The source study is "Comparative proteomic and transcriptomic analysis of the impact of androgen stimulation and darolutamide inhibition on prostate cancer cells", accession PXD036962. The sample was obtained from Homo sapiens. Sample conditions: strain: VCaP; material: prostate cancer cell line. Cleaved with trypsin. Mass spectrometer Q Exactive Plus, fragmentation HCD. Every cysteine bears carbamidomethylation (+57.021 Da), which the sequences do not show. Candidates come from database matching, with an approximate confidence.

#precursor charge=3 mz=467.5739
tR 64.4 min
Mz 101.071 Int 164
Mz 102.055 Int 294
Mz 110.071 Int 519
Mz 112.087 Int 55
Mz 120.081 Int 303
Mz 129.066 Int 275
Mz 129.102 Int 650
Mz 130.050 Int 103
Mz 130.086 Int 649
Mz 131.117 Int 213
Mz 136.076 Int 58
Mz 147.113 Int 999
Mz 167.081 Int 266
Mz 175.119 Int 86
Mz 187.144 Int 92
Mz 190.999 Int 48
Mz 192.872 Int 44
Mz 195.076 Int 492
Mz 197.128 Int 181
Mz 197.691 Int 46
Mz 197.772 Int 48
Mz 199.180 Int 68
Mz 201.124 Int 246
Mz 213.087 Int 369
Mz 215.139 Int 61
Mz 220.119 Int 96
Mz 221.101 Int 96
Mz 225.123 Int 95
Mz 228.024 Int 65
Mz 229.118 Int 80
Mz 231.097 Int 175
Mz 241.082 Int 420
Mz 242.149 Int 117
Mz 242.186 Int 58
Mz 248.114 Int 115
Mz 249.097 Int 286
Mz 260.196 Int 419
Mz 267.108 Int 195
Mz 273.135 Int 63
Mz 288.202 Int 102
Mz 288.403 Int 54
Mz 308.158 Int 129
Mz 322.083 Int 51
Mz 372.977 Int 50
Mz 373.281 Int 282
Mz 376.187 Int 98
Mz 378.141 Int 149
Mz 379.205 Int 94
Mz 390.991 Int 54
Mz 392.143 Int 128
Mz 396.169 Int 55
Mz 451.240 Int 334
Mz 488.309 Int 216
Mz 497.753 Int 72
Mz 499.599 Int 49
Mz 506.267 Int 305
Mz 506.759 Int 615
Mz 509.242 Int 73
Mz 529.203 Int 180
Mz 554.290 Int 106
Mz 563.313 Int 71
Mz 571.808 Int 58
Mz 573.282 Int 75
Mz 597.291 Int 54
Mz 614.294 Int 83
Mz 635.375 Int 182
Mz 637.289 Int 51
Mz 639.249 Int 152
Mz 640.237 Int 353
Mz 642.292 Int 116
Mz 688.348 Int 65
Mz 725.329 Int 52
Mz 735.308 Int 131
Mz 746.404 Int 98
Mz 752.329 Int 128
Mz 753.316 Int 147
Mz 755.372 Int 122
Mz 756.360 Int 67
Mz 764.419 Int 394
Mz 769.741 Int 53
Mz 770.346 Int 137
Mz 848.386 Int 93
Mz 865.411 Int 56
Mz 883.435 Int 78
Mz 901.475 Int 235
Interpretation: EELQHEFDLLK - 0.99
Error: +1.1 ppm
Intensity explained: 60%
Backbone bonds with an ion: 8 of 10
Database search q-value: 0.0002
Organism: Homo sapiens
Order not fixed by the main ion series: L3-Q4
Fragment ions: y_1 147.113; y_2 260.196; y_3 373.281; y_3 2+ 187.144; y_4 488.309; y_5 635.375; y_6 764.419; y_7 901.475; y_7 2+ 451.240; y_9 2+ 571.808; b_5 637.289; y_1-H2O 129.102; y_1-NH3 130.086; y_2-H2O 242.186; y_6-H2O 746.404; y_8-H2O 2+ 506.267; y_8-NH3 2+ 506.759; b_2-H2O 241.082; a_1 102.055; a_2 231.097; int. DL-CO 201.124; int. DL 229.118; int. LQ 242.149; int. HE-H2O 249.097; int. HE 267.108; int. FDL 376.187; int. LQH 379.205; int. EFD 392.143; int. HEFD 529.203; imm. Q 101.071; imm. H 110.071; imm. F 120.081